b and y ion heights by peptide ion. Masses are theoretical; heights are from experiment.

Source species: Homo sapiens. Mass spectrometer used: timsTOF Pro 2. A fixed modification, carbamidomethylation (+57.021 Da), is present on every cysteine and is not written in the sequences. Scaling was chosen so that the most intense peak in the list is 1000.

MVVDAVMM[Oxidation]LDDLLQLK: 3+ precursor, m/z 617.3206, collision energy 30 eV
231.116[930] "b2"
260.197[772] "y2"
388.255[947] "y3"
445.212[368] "b4"
501.340[640] "y4"
516.249[816] "b5"
552.802[1000] "y9^2"
614.424[667] "y5"
615.317[1000] "b6"
618.322[816] "y10^2"
729.451[816] "y6"
746.358[184] "b7"
844.477[842] "y7"
859.957[974] "y15^2"
893.393[254] "b8"
957.562[535] "y8"
1104.597[79] "y9"
1235.637[509] "y10"
1334.706[702] "y11"

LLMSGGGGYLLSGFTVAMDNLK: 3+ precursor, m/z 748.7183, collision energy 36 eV
620.307[1000] "y5"
673.334[525] "b8"
691.344[727] "y6"
790.413[432] "y7"
836.397[777] "b9"
891.460[446] "y8"
949.481[518] "b10"
1009.490[626] "y20^2"
1038.529[633] "y9"
1062.565[374] "b11"
1095.550[316] "y10"
1182.582[597] "y11"
1295.666[504] "y12"

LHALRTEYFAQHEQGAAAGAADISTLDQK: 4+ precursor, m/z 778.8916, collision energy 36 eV
275.171[1000] "y2"
604.330[795] "y5"
666.344[941] "y14^2"
691.362[453] "y6"
804.446[606] "y7"
862.929[445] "b14^2"
919.473[584] "y8"
926.958[723] "b16^2"
962.477[715] "b17^2"
990.510[453] "y9"
997.995[555] "b18^2"
1026.506[511] "b19^2"
1061.547[73] "y10"
1155.057[854] "b22^2"
1211.069[299] "y23^2"

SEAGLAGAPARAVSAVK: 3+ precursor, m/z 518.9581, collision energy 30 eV
217.082[1000] "b2"
404.250[503] "y4"
513.806[724] "y11^2"
549.325[624] "y12^2"
634.378[638] "y14^2"
669.896[518] "y15^2"
898.547[376] "y9"
969.584[426] "y10"

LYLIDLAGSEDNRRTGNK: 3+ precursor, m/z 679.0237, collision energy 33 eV
277.155[646] "b2"
390.239[190] "b3"
423.239[482] "y7^2"
588.789[345] "y10^2"
617.300[313] "y11^2"
618.350[152] "b5"
652.819[962] "y12^2"
709.361[313] "y13^2"
731.427[310] "y6"
766.874[1000] "y14^2"
808.923[389] "b14^2"
823.416[538] "y15^2"
845.470[161] "y7"
859.447[398] "b15^2"
879.958[652] "y16^2"
961.490[330] "y17^2"
1089.540[240] "y9"

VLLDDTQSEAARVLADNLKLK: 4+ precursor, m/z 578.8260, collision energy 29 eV
213.160[348] "b2"
260.197[301] "y2"
326.244[295] "b3"
365.727[321] "y6^2"
388.292[404] "y3"
501.376[265] "y4"
556.298[185] "b5"
585.372[364] "y10^2"
615.419[292] "y5"
620.890[295] "y11^2"
656.409[599] "y12^2"
657.345[550] "b6"
720.930[1000] "y13^2"
730.446[334] "y6"
764.446[649] "y14^2"
785.404[261] "b7"
801.483[281] "y7"
828.476[331] "y15^2"
878.999[639] "y16^2"
914.567[334] "y8"
936.513[414] "y17^2"
994.026[225] "y18^2"
1013.635[384] "y9"
1398.722[298] "b13"

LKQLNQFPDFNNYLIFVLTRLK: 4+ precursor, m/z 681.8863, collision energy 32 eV
630.430[738] "y5"
725.430[1000] "b6"
729.498[903] "y6"
872.499[563] "b7"
876.567[301] "y7"
927.020[980] "y15^2"
989.651[427] "y8"
998.520[796] "b16^2"
1000.554[767] "y16^2"

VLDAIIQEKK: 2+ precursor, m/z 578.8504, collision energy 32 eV
275.208[221] "y2"
328.187[216] "b3"
399.224[231] "b4"
404.250[208] "y3"
512.308[170] "b5"
532.309[213] "y4"
645.393[568] "y5"
758.477[188] "y6"
829.514[787] "y7"
944.541[1000] "y8"
1010.588[129] "b9"
1057.625[242] "y9"

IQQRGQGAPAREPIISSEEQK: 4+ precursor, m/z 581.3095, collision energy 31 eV
275.171[511] "y2"
354.164[439] "y6^2"
384.709[547] "b7^2"
404.214[444] "y3"
515.774[542] "y9^2"
526.310[592] "b4"
533.257[211] "y4"
582.323[332] "b11^2"
620.289[404] "y5"
646.845[493] "b12^2"
693.865[596] "y12^2"
695.371[309] "b13^2"
707.321[238] "y6"
711.390[269] "b6"
742.391[776] "y13^2"
751.913[695] "b14^2"
768.411[296] "b7"
806.420[480] "y15^2"
820.405[314] "y7"
839.448[1000] "b8"
851.971[233] "b16^2"
870.450[273] "y16^2"
898.961[547] "y17^2"
933.489[301] "y8"
960.008[229] "b18^2"
977.011[534] "y18^2"
1030.542[579] "y9"